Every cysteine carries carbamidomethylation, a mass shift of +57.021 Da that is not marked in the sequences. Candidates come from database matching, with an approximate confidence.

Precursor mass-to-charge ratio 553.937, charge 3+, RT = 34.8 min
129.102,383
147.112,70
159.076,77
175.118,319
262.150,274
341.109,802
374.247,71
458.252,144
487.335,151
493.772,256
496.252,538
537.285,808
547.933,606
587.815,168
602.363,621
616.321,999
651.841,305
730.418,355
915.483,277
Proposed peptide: QNDAGTSAGQQDIARK (confidence 99%)
Modifications: none
Molecular formula: C65H110N24O27
Theoretical neutral mass: 1658.7972 Da
Matched intensity: 81%
Cleavages seen: 11 of 15
Measured neutral mass: 1658.789 Da
Ion assignments:
147.11: y1 +K
374.25: y3 +AR
487.34: y4 +I
602.36: y5 +D
730.42: y6 +Q
458.25: y8++ +GQ
493.77: y9++ +A
537.29: y10++ +S
587.82: y11++ +T
616.32: y12++ +G
651.84: y13++ +A
129.10: y1-H2O
341.11: b3-NH3
547.93: prec-H2O+++
159.08: internal-GT

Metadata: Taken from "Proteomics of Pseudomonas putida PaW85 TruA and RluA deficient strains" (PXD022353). The material is from Pseudomonas putida KT2440. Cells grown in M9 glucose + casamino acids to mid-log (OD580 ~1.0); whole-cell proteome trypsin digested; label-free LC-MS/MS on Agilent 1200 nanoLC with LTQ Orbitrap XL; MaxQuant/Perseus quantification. Recorded for this sample: strain: PaW85 (KT2440 isogenic); material: whole cells; genotype: wild type; medium: M9 glucose + casamino acids; time: mid-log phase. The proteins were cleaved with trypsin. The mass spectrometer used for acquisition was LTQ Orbitrap XL.